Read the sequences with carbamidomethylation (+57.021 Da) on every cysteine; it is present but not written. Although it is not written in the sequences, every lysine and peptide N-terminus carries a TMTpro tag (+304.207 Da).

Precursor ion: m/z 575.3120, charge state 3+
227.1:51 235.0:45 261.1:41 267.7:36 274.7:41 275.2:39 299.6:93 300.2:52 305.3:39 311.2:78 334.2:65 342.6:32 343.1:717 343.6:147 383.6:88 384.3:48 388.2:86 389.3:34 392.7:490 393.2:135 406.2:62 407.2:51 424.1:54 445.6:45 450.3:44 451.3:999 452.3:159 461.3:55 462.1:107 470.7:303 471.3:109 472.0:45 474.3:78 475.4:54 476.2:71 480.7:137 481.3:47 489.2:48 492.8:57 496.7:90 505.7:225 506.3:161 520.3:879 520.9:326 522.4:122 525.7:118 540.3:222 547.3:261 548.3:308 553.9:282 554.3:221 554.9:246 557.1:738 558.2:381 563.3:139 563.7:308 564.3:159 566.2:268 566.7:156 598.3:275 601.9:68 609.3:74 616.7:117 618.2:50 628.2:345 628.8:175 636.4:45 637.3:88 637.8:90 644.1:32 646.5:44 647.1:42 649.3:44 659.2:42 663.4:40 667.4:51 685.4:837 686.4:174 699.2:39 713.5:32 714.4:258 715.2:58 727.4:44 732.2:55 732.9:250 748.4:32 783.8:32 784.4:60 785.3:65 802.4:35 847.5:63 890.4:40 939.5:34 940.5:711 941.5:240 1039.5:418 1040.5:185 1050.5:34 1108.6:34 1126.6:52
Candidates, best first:
  FFDPEVSM[Oxidation]K | firm
Molecular formula: C67[13C]14H124N12[15N]4O22S | Monoisotopic mass: 1722.9148 Da | Mass error: -0.4 ppm | Organism: Streptomyces formicae | Neutral mass: 1722.914 Da
Ion assignments: 451.3 = y1 | 598.3 = y2 | 685.4 = y3 | 343.1 = y3²⁺ | 784.4 = y4 | 392.7 = y4²⁺ | 505.7 = y6²⁺ | 563.3 = y7²⁺ | 714.4 = b3 | 406.2 = b4²⁺ | 940.5 = b5 | 470.7 = b5²⁺ | 1039.5 = b6 | 520.3 = b6²⁺ | 1126.6 = b7 | 564.3 = b7²⁺ | 667.4 = y3-H2O | 496.7 = y6-H2O²⁺ | 628.2 = b8-H2O²⁺ | 637.3 = b8²⁺ or y8²⁺ | 686.4 = y3 M+1 | 941.5 = b5 M+1 | 1040.5 = b6 M+1

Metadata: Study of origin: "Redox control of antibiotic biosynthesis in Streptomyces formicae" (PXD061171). Taxon: Streptomyces formicae. Recorded for this sample: material: whole-cell biomass; medium: SFM agar; time: 5 days growth. Enzyme used for proteolysis: trypsin. Acquisition details: instrument Orbitrap Eclipse, fragmentation CID. Fragment tolerance: 0.5 m/z.